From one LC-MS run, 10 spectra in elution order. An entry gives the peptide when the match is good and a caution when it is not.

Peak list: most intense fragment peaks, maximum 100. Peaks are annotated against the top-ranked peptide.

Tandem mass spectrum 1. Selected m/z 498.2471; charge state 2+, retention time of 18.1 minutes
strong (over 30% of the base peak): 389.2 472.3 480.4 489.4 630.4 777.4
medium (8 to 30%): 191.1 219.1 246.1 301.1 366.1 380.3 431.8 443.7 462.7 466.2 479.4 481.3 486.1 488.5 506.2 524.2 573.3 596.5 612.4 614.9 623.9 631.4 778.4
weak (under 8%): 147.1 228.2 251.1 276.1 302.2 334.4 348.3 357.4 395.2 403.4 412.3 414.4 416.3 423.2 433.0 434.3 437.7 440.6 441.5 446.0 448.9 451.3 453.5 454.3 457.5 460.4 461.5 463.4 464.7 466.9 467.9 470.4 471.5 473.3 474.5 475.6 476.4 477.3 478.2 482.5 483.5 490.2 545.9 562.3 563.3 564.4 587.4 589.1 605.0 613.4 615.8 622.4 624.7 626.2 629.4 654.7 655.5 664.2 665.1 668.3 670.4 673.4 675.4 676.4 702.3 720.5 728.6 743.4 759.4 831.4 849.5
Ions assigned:
- 147.1: y1 +K
- 276.1: y2 +Q[+0.9840]
- 472.3: y4 +PV
- 573.3: y5 +T
- 630.4: y6 +G
- 777.4: y7 +M[+15.9949]
- 389.2: y7²⁺
- 462.7: y8²⁺ +F
- 219.1: b2 +AF
- 366.1: b3 +M[+15.9949]
- 423.2: b4 +G
- 524.2: b5 +T
- 612.4: y6-H2O
- 759.4: y7-H2O
- 380.3: y7-H2O²⁺
- 506.2: b5-H2O
- 702.3: b7-H2O
- 831.4: b8-H2O
- 191.1: a2
- 489.4: precursor-H2O²⁺
- 473.3: y4 iso1
- 631.4: y6 iso1
- 778.4: y7 iso1
Sequence: AFM[+15.9949]GTPVQ[+0.9840]K
Est. probability: 99%
Mass error: +0.3 ppm
Share of listed intensity explained: 56%
Bond coverage: 7 of 8

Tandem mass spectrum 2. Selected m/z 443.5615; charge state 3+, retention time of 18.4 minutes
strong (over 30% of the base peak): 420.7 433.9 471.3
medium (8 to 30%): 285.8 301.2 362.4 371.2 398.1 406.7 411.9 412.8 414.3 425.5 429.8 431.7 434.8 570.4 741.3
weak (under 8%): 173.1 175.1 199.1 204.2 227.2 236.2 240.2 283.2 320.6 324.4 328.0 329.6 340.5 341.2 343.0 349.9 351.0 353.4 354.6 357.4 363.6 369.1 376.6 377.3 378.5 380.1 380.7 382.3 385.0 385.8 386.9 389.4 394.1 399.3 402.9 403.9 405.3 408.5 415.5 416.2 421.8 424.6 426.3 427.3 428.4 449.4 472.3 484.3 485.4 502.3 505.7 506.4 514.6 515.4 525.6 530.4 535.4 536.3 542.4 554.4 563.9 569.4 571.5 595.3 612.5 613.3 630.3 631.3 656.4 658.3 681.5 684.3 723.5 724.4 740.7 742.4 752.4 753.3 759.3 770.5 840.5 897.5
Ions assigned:
- 301.2: y3 +PGK
- 414.3: y4 +L
- 471.3: y5 +G
- 570.4: y6 +V
- 285.8: y6²⁺
- 349.9: y7²⁺ +Q
- 759.3: b6
- 429.8: b7²⁺ +V
- 741.3: b6-H2O
- 371.2: b6-H2O²⁺
- 420.7: b7-H2O²⁺
- 472.3: y5 iso1
- 571.5: y6 iso1
- 742.4: b6-H2O iso1
Sequence: EKQ[+0.9840]DEQVGLPGK
Est. probability: 90%
Alternatives: EKQDEQ[+0.9840]VGLPGK (5%)
Same sequence; the site is what is uncertain.
Mass error: +0.5 ppm
Share of listed intensity explained: 47%
Bond coverage: 5 of 11

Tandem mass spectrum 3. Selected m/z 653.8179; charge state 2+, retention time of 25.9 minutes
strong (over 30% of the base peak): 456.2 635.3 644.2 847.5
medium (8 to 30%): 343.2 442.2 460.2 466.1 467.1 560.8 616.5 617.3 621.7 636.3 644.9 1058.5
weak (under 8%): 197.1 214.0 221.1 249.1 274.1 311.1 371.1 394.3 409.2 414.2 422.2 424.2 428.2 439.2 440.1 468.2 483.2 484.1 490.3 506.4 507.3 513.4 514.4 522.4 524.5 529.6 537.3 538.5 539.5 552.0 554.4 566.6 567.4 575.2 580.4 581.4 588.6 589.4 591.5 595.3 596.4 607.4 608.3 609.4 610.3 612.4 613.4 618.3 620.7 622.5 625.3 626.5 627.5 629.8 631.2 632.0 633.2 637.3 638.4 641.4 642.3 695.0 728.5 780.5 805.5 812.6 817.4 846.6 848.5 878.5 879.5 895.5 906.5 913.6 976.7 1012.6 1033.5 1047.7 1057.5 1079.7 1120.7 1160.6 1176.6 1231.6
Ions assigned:
- 490.3: y5
- 847.5: y8 +PIF
- 976.7: y9 +Q[+0.9840]
- 1033.5: y10 +G
- 1120.7: y11 +S
- 560.8: y11²⁺
- 274.1: b3 +DAS
- 460.2: b5 +GQ[+0.9840]
- 817.4: b8 +PIF
- 1160.6: b12
- 442.2: b5-H2O
- 644.9: precursor-H2O²⁺
- 848.5: y8 iso1
Sequence: DASGQ[+0.9840]PIFNASAK
Est. probability: 99%
Mass error: +0.9 ppm
Share of listed intensity explained: 28%
Bond coverage: 6 of 12

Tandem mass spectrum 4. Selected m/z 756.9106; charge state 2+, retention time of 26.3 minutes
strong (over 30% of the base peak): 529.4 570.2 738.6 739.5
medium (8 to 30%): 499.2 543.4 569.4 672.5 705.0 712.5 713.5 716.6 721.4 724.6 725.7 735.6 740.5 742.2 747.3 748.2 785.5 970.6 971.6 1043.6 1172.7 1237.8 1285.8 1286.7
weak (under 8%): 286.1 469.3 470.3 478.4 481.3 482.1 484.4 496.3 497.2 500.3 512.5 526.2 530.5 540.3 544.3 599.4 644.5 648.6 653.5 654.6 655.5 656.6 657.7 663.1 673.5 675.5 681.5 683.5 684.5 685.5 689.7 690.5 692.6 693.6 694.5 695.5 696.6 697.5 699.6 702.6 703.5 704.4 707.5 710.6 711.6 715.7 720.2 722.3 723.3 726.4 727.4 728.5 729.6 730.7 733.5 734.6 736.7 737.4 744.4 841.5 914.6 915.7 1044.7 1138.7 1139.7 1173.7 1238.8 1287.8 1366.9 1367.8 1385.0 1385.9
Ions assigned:
- 543.4: y5
- 672.5: y6 +E
- 785.5: y7 +L
- 914.6: y8 +Q[+0.9840]
- 1043.6: y9 +E
- 1172.7: y10 +E
- 1285.8: y11 +I
- 599.4: b5
- 728.5: b6 +Q[+0.9840]
- 841.5: b7 +L
- 970.6: b8 +E
- 1138.7: b10 +PA
- 570.2: b10²⁺
- 1237.8: b11 +V
- 655.5: y6-NH3
- 748.2: precursor-H2O²⁺
- 544.3: y5 iso1
- 673.5: y6 iso1
- 915.7: y8 iso1
- 971.6: b8 iso1
- 1044.7: y9 iso1
- 1139.7: b10 iso1
- 1173.7: y10 iso1
- 1238.8: b11 iso1
- 1286.7: y11 iso1
Sequence: KVIEEQ[+0.9840]LEPAVEK
Est. probability: 99%
Mass error: -1.1 ppm
Share of listed intensity explained: 30%
Bond coverage: 9 of 12

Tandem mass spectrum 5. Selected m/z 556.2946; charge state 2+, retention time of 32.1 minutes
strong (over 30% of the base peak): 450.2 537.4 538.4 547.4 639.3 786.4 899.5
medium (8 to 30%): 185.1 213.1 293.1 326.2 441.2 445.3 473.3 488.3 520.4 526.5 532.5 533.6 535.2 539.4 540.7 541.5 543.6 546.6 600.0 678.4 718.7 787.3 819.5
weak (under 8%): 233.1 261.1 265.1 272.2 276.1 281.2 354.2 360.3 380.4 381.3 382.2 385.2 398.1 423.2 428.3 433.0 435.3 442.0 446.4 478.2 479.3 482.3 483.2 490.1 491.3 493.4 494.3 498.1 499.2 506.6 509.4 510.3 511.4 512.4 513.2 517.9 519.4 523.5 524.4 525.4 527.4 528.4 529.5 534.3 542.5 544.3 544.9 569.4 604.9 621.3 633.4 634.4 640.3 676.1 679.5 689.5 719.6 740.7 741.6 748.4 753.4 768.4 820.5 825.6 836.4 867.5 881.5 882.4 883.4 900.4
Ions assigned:
- 276.1: y2 +TR
- 423.2: y3 +M[+15.9949]
- 639.3: y5 +SQ[+0.9840]
- 786.4: y6 +F
- 899.5: y7 +I
- 450.2: y7²⁺
- 213.1: b2 +VL
- 326.2: b3 +I
- 473.3: b4 +F
- 689.5: b6 +SQ[+0.9840]
- 836.4: b7 +M[+15.9949]
- 534.3: y4-H2O
- 535.2: y4-NH3
- 621.3: y5-H2O
- 881.5: y7-H2O
- 882.4: y7-NH3
- 441.2: y7-H2O²⁺
- 819.5: b7-NH3
- 185.1: a2
- 445.3: a4
- 547.4: precursor-H2O²⁺
- 640.3: y5 iso1
- 787.3: y6 iso1
- 820.5: b7-NH3 iso1
- 883.4: y7-NH3 iso1
- 900.4: y7 iso1
Sequence: VLIFSQ[+0.9840]M[+15.9949]TR
Est. probability: 95%
Mass error: +0.3 ppm
Share of listed intensity explained: 49%
Bond coverage: 5 of 8

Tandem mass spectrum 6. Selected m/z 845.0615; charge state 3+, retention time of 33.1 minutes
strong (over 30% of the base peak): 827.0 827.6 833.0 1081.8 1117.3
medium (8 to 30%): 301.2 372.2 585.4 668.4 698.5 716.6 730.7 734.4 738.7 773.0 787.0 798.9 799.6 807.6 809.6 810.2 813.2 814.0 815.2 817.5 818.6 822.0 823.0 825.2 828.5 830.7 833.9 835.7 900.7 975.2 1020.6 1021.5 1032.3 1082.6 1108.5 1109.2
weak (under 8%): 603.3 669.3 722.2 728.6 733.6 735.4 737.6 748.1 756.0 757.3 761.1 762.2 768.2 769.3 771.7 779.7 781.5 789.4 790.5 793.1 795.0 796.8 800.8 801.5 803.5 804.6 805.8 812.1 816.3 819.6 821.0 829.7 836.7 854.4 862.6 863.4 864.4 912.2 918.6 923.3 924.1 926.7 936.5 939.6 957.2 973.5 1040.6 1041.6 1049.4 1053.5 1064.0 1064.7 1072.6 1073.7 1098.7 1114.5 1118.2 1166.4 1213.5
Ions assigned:
- 301.2: y3 +PGK
- 372.2: y4 +A
- 585.4: y6 +NV
- 698.5: y7 +I
- 827.6: y8 +E
- 926.7: y9 +V
- 1040.6: y10 +N
- 900.7: y18²⁺
- 957.2: y19²⁺ +L
- 1064.7: y21²⁺ +SQ
- 734.4: b6
- 1021.5: b9 +TGQ[+0.9840]
- 975.2: b18²⁺
- 1032.3: b19²⁺ +N
- 1081.8: b20²⁺ +V
- 1117.3: b21²⁺ +A
- 809.6: y8-H2O
- 735.4: b6 iso1
- 828.5: y8 iso1
Sequence: EEM[+15.9949]SQLTGQ[+0.9840]NSGDVNVEINVAPGK
Est. probability: 40%
Alternatives: EEM[+15.9949]SQLTGQN[+0.9840]SGDVNVEINVAPGK (30%); EEM[+15.9949]SQLTGQNSGDVN[+0.9840]VEINVAPGK (25%)
Same sequence; the site is what is uncertain.

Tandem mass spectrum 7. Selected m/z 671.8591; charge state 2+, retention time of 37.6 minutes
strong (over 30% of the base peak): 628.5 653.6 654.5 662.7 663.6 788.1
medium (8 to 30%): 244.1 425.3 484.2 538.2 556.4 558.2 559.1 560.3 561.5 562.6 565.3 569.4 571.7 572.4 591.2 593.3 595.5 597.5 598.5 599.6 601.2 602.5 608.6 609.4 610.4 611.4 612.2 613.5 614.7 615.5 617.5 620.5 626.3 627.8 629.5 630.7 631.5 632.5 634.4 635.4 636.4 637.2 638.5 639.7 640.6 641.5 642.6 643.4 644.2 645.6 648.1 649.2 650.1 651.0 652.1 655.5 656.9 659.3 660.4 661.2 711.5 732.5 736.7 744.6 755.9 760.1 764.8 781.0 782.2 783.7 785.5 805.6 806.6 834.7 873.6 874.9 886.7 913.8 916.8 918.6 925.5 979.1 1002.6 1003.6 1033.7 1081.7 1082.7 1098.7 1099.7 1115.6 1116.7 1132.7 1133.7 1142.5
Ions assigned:
- 244.1: y2 +PK
- 1116.7: y10
- 598.5: b5
- 711.5: b6 +L
- 662.7: precursor-H2O²⁺
Sequence: ILLEELAN[+0.9840]SDPK
Est. probability: 45%
Alternatives: anything else (55%)

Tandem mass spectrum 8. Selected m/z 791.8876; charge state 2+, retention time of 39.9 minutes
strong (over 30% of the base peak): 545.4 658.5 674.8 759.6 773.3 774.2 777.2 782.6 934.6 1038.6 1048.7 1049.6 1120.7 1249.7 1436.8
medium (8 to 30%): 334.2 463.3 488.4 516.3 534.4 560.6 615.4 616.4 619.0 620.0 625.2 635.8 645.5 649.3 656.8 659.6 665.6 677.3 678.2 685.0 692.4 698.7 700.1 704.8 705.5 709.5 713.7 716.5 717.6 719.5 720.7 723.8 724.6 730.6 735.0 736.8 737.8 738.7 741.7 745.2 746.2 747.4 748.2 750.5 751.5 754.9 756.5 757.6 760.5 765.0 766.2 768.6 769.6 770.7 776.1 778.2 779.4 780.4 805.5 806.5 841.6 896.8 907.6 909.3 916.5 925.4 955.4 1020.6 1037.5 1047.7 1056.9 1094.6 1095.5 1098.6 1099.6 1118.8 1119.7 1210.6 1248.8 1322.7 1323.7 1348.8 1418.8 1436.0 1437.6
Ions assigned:
- 488.4: y4
- 545.4: y5 +G
- 658.5: y6 +L
- 805.5: y7 +M[+15.9949]
- 934.6: y8 +Q[+0.9840]
- 1049.6: y9 +N[+0.9840]
- 1120.7: y10 +A
- 1249.7: y11 +E
- 1348.8: y12 +V
- 674.8: y12²⁺
- 756.5: y13²⁺ +Y
- 334.2: b3 +AYV
- 463.3: b4 +E
- 534.4: b5 +A
- 649.3: b6 +N[+0.9840]
- 925.4: b8 +Q[+0.9840]M[+15.9949]
- 1038.6: b9 +L
- 1095.5: b10 +G
- 1210.6: b11 +D
- 1323.7: b12 +L
- 1436.8: b13 +I
- 516.3: b5-H2O
- 1418.8: b13-H2O
- 782.6: precursor-H2O²⁺
- 659.6: y6 iso1
- 806.5: y7 iso1
- 1437.6: b13 iso1
Sequence: AYVEAN[+0.9840]Q[+0.9840]M[+15.9949]LGDLIK
Est. probability: 99%
Mass error: +0.6 ppm
Share of listed intensity explained: 43%
Bond coverage: 13 of 13

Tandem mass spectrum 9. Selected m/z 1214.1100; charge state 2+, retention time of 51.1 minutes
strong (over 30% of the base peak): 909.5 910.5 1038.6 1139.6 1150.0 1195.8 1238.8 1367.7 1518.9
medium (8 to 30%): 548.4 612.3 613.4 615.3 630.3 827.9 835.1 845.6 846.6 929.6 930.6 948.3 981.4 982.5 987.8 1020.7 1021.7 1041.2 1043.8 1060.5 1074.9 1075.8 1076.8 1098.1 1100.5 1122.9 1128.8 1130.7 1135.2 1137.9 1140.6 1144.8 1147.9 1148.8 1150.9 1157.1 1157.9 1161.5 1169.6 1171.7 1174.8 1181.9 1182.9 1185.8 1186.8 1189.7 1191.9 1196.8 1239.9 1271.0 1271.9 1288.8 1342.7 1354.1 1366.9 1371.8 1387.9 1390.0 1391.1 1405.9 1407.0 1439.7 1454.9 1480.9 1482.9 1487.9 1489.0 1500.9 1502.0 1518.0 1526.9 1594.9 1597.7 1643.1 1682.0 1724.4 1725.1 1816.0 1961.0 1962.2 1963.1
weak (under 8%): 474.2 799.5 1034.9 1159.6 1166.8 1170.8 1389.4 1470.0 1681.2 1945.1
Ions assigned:
- 612.3: y5
- 909.5: y8 +PTV
- 1038.6: y9 +Q[+0.9840]
- 1139.6: y10 +T
- 1238.8: y11 +V
- 1367.7: y12 +Q[+0.9840]
- 1480.9: y13 +L
- 1594.9: y14 +N
- 1682.0: y15 +S
- 1157.9: y21²⁺
- 1060.5: b10
- 1189.7: b11 +Q[+0.9840]
- 1288.8: b12 +V
- 1518.9: b14 +TQ[+0.9840]
- 1816.0: b17 +PTV
- 1034.9: y19-H2O²⁺
- 615.3: b6-H2O
- 929.6: b9-H2O
- 1171.7: b11-H2O
- 1371.8: b13-H2O
- 1500.9: b14-H2O
- 1043.8: y19²⁺ or b10-NH3
- 613.4: y5 iso1
- 910.5: y8 iso1
- 1140.6: y10 iso1
- 1239.9: y11 iso1
- 1502.0: b14-H2O iso1
Sequence: LLDFGSLSNLQ[+0.9840]VTQ[+0.9840]PTVGM[+15.9949]NFK
Est. probability: 98%
Mass error: +0.6 ppm
Share of listed intensity explained: 43%
Bond coverage: 10 of 21

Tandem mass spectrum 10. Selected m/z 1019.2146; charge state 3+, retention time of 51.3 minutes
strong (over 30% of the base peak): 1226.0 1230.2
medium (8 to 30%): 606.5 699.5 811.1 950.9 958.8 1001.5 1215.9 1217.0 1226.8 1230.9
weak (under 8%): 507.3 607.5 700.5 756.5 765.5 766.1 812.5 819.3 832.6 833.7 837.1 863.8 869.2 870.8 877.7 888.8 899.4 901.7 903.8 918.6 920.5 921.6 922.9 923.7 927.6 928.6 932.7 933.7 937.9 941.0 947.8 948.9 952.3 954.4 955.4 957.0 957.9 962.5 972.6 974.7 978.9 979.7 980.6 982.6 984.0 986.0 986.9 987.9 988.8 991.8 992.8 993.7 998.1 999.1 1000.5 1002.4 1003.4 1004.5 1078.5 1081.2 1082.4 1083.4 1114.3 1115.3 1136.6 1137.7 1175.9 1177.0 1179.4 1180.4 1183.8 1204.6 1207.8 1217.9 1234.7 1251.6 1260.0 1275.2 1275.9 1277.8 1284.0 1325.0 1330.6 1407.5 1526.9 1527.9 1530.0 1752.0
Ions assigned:
- 699.5: y6
- 927.6: y8 +DI
- 1530.0: y14
- 972.6: y18²⁺
- 1001.5: y19²⁺ +G
- 1226.0: y24²⁺
- 1325.0: y26²⁺ +VV
- 507.3: b6
- 606.5: b7 +V
- 901.7: b10 +PPT
- 958.8: b11 +G
- 1526.9: b17
- 1217.0: y24-H2O²⁺
- 607.5: b7 iso1
- 700.5: y6 iso1
- 928.6: y8 iso1
- 1527.9: b17 iso1
Sequence: PAPAAVVPPTGPGM[+15.9949]APVPTGVFTDIPISNIR
Est. probability: 90%
Alternatives: PAPAAVVPPTGP[+15.9949]GMAPVPTGVFTDIPISNIR (5%)
Same sequence; the site is what is uncertain.
Mass error: +0.2 ppm
Share of listed intensity explained: 36%
Bond coverage: 10 of 30

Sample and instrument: Sample organism: Homo sapiens. Experimental condition: strain: HEK293T; material: cells; treatment: bait: MALAT1-targeting guide RNA; method: CARPID proximity labelling, LC-MS/MS. The protein sample was treated with trypsin for digestion. Expect fragment mass errors of up to 0.5 m/z.